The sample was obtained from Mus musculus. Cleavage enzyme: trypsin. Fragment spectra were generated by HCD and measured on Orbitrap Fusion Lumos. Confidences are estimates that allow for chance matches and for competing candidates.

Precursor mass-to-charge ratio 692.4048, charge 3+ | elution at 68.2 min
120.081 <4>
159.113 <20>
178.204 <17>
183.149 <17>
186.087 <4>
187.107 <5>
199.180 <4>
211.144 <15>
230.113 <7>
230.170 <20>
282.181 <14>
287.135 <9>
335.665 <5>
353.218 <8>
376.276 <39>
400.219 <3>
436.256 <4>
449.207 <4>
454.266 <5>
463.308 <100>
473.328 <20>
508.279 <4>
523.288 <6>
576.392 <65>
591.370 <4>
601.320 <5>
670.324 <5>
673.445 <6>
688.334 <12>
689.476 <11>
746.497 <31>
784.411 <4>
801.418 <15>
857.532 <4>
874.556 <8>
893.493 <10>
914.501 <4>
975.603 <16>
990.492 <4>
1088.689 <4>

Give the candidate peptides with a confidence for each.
{"SVPLAATSM(ox)LITQGLISK(tmt)": "98%"}

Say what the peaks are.
159.11,a2
183.15,PL-CO internal
186.09,QG internal
187.11,b2
211.14,PL internal
230.11,TQ internal
230.17,tag ion
282.18,PLA internal
287.14,TQG internal
353.22,PLAA internal
376.28,y1
400.22,ITQG internal
449.21,TSM(ox)L internal
454.27,PLAAT internal
463.31,y2
576.39,y3
689.48,y4
746.50,y5
857.53,y6-NH3
874.56,y6
975.60,y7
1088.69,y8

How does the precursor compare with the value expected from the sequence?
The m/z calculates to 692.4043, so the error is +0.7 ppm.